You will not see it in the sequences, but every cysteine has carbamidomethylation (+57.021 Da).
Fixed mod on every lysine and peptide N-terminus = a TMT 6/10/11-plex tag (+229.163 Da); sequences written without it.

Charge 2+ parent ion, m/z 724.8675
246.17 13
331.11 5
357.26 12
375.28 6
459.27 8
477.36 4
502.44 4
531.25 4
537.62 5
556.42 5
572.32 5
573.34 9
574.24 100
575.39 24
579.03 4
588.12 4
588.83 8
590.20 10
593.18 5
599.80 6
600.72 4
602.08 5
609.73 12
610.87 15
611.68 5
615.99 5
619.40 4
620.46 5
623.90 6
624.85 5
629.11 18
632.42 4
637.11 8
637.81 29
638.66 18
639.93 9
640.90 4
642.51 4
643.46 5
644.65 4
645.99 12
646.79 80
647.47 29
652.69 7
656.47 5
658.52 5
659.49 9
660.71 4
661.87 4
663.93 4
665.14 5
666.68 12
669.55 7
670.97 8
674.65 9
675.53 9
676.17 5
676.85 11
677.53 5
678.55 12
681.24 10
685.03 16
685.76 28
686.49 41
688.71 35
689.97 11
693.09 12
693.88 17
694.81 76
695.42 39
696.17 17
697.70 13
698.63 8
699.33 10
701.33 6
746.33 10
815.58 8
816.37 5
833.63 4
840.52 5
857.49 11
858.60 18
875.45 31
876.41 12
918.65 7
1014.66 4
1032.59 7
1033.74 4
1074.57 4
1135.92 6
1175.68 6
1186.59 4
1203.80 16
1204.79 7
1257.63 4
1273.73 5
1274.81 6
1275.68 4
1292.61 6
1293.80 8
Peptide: TQDESQREAR - almost certain, 99%
Theoretical neutral mass: 1447.7218 Da; Precursor mass error: -0.9 ppm; Cleavages seen: 9 of 9; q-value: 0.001; Measured neutral mass: 1447.720 Da
Peak annotations: 246.17 y2; 375.28 y3; 531.25 y4; 659.49 y5; 746.33 y6; 875.45 y7; 331.11 b1; 459.27 b2; 574.24 b3; 918.65 b6; 1074.57 b7; 1203.80 b8; 1274.81 b9; 637.81 b9++; 357.26 y3-H2O; 857.49 y7-H2O; 556.42 b3-H2O; 686.49 b4-NH3; 1186.59 b8-NH3; 1257.63 b9-NH3; 575.39 b3 iso1; 876.41 y7 iso1; 1204.79 b8 iso1; 1275.68 b9 iso1

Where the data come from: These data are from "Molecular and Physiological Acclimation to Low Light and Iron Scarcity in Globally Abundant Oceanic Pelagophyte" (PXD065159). In terms of species, the sample is from Pelagomonas calceolata. The sample: strain: CCMP1756; material: cells; medium: Aquil synthetic seawater; mixed conditions: iron replete, deplete and resupply at high and low light, day and night, plus pooled reference; fraction: 10. The proteins underwent trypsin digestion. Precursors were fragmented using CID; instrument: LTQ Orbitrap Velos. Fragment tolerance: 0.5 m/z.